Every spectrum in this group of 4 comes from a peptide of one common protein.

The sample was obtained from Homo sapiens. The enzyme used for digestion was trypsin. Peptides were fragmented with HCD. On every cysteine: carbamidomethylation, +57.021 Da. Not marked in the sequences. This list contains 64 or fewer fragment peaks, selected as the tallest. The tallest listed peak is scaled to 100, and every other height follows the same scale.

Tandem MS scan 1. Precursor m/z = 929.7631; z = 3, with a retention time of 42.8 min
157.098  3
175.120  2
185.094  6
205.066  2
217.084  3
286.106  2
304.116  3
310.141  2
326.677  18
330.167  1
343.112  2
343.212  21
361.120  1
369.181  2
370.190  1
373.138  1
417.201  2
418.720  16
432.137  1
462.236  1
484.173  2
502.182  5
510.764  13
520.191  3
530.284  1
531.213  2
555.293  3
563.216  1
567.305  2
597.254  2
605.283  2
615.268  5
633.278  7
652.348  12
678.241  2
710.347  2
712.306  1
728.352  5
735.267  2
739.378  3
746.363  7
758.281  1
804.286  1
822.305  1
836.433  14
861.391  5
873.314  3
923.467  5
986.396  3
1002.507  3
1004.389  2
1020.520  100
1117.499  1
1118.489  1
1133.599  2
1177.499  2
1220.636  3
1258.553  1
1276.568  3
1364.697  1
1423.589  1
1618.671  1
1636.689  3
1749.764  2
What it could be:
  SESSELLDSNDVM[Oxidation]GSSIPSPSPPDPAR (0.99)
Fragment matches: 157.098 internal-PS-CO | 175.120 y1 | 185.094 internal-PS | 205.066 internal-M[Oxidation]G | 217.084 b2 | 286.106 b3-H2O | 304.116 b3 | 310.141 internal-PPD | 326.677 y6(2+) | 330.167 internal-SEL | 343.212 y3 | 369.181 internal-PSPS | 370.190 y7(2+) | 373.138 b4-H2O | 417.201 internal-SSEL | 418.720 y8(2+) | 432.137 internal-DSND | 462.236 y9(2+) | 502.182 b5-H2O | 510.764 y10(2+) | 520.191 b5 | 555.293 y5 | 567.305 y11(2+) | 605.283 a6 | 615.268 b6-H2O | 633.278 b6 | 652.348 y6 | 728.352 b7-H2O | 739.378 y7 | 746.363 b7 | 836.433 y8 | 861.391 b8 | 923.467 y9 | 1002.507 y10-H2O | 1020.520 y10 | 1133.599 y11 | 1177.499 b11 | 1220.636 y12 | 1258.553 b12-H2O | 1276.568 b12 | 1364.697 y14 | 1423.589 b13 | 1636.689 b16-H2O | 1749.764 b17-H2O

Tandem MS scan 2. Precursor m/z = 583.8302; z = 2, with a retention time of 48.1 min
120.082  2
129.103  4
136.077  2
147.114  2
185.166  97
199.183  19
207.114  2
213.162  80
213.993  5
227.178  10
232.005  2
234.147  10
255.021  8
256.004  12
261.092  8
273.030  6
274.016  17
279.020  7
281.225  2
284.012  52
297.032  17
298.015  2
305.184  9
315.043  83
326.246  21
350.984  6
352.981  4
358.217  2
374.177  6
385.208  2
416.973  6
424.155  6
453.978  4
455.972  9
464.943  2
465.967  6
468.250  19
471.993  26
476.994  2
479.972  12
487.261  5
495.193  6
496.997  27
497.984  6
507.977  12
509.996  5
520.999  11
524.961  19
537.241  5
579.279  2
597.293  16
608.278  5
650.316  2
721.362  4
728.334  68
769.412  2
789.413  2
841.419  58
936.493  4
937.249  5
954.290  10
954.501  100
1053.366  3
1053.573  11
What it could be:
  IVIIMEYASK (0.99)
Fragment matches: 129.103 y1-H2O | 136.077 immonium Y | 147.114 y1 | 185.166 a2 | 199.183 internal-II-CO | 213.162 b2 | 227.178 internal-II | 234.147 y2 | 261.092 internal-ME | 305.184 y3 | 326.246 b3 | 358.217 internal-IIM | 374.177 internal-IME | 424.155 internal-MEY | 468.250 y4 | 487.261 internal-IIME | 495.193 internal-MEYA | 537.241 internal-IMEY | 579.279 y5-H2O | 597.293 y5 | 728.334 y6 | 841.419 y7 | 936.493 y8-H2O | 954.501 y8 | 1053.573 y9

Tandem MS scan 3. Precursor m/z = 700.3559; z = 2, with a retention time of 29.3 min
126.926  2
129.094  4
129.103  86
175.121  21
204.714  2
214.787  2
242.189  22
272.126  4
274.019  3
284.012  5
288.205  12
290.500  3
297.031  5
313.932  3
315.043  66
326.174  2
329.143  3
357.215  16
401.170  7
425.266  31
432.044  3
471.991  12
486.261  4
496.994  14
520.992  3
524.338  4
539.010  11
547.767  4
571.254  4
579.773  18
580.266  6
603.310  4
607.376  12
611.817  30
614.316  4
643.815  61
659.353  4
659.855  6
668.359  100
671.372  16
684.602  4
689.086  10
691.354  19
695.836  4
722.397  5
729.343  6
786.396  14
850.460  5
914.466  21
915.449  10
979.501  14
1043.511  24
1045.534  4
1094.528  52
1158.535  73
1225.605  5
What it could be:
  IKDEQDM[Oxidation]VHIR (0.99)
Fragment matches: 175.121 y1 | 242.189 b2 | 288.205 y2 | 357.215 b3 | 425.266 y3 | 486.261 b4 | 524.338 y4 | 547.767 y9-CH4SO(2+) | 571.254 y9-NH3(2+) | 579.773 y9(2+) | 607.376 y5-CH4SO | 611.817 y10-CH4SO(2+) | 614.316 b5 | 643.815 y10(2+) | 668.359 p-CH4SO(2+) | 671.372 y5 | 691.354 p-H2O(2+) | 722.397 y6-CH4SO | 729.343 b6 | 786.396 y6 | 850.460 y7-CH4SO | 914.466 y7 | 979.501 y8-CH4SO | 1043.511 y8 | 1094.528 y9-CH4SO | 1158.535 y9 | 1225.605 b10

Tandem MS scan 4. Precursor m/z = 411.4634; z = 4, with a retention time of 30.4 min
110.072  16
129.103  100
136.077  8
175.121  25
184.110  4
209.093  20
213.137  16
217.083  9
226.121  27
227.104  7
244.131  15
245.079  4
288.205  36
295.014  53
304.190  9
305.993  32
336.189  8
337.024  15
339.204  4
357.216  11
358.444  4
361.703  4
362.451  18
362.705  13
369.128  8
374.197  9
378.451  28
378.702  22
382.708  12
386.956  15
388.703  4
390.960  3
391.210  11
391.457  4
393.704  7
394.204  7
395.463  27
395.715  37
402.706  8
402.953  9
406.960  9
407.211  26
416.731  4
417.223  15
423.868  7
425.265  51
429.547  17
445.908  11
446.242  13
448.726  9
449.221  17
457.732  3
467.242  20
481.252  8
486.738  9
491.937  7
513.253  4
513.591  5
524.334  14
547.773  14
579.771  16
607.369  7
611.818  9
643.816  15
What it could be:
  DKIKDEQDM[Oxidation]VHIR (0.99)
Fragment matches: 110.072 immonium H | 175.121 y1 | 213.137 y3(2+) | 226.121 b2-H2O | 227.104 b2-NH3 | 244.131 b2 | 288.205 y2 | 304.190 y5-CH4SO(2+) | 336.189 y5(2+) | 339.204 b3-H2O | 357.216 b3 | 361.703 y6-CH4SO(2+) | 382.708 y12(4+) | 393.704 y6(2+) | 394.204 y6(2+) 13C | 395.463 p-CH4SO(4+) | 395.715 p-CH4SO(4+) 13C | 406.960 p-H2O(4+) | 407.211 p-NH3(4+) | 425.265 y3 | 429.547 y10(3+) | 448.726 y7-H2O(2+) | 449.221 y7-NH3(2+) | 457.732 y7(2+) | 467.242 y11(3+) | 486.738 b8(2+) | 513.253 y8-H2O(2+) | 524.334 y4 | 547.773 y9-CH4SO(2+) | 579.771 y9(2+) | 607.369 y5-CH4SO | 611.818 y10-CH4SO(2+) | 643.816 y10(2+)

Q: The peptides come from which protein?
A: NUAK family SNF1-like kinase 1 (NUAK1, O60285).

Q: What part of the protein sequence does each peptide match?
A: DKIKDEQDMVHIR (89-101), IKDEQDMVHIR (91-101), IVIIMEYASK (128-137), SESSELLDSNDVMGSSIPSPSPPDPAR (485-511).

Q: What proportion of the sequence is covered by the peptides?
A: The peptides cover 50 of the 661 residues, i.e. 8%.